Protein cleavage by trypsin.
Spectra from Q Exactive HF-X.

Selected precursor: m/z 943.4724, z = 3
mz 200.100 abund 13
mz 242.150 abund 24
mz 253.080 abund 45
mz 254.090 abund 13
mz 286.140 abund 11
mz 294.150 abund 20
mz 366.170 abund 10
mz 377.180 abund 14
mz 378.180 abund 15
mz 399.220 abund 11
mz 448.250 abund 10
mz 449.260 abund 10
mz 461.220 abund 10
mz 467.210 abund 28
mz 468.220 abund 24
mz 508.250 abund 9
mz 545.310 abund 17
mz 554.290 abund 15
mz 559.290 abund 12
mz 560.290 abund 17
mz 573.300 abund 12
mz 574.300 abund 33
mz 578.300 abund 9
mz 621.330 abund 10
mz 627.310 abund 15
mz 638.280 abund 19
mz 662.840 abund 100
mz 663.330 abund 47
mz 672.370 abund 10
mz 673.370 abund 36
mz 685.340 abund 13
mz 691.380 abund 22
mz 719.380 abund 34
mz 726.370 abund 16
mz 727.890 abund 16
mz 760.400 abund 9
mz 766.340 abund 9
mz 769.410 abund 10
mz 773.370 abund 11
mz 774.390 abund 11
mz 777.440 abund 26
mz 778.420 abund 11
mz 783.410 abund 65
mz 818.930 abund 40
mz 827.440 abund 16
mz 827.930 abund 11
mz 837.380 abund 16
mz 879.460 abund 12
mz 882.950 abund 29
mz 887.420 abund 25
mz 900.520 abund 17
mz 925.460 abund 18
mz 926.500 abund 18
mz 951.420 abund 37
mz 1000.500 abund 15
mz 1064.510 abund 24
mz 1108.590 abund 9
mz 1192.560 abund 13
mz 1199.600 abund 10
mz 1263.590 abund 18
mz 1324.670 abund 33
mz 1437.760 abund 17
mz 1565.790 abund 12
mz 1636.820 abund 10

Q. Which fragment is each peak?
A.
294.150  y2
638.280  y5
766.340  y6
837.380  y7
951.420  y8
1064.510  y9
1192.560  y10
1263.590  y11
242.150  b2
508.250  b4
621.330  b5
777.440  b6
1108.590  b9
1324.670  b11
662.840  b11^2+
1437.760  b12
719.380  b12^2+
1565.790  b13
783.410  b13^2+
1636.820  b14
818.930  b14^2+
882.950  b15^2+
467.210  y8-18^2+
1000.500  y9-64
1199.600  y11-64
887.420  y16-18^2+
760.400  b6-17
774.390  b13-18^2+

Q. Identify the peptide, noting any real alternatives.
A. {"LQEHLRPYATDLQAQINAQTQDM[Oxidation]K": "firm"}

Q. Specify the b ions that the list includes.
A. b2, b4, b5, b6, b9, b11, b12, b13, b14 and b15.

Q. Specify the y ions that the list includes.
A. y2, y5, y6, y7, y8, y9, y10 and y11.

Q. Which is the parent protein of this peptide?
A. Apolipoprotein A-IV (Apoa4, P02651), residues 131 to 154.

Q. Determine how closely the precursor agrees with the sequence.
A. m/z calculated: 943.4714. Resulting error: +1.1 ppm.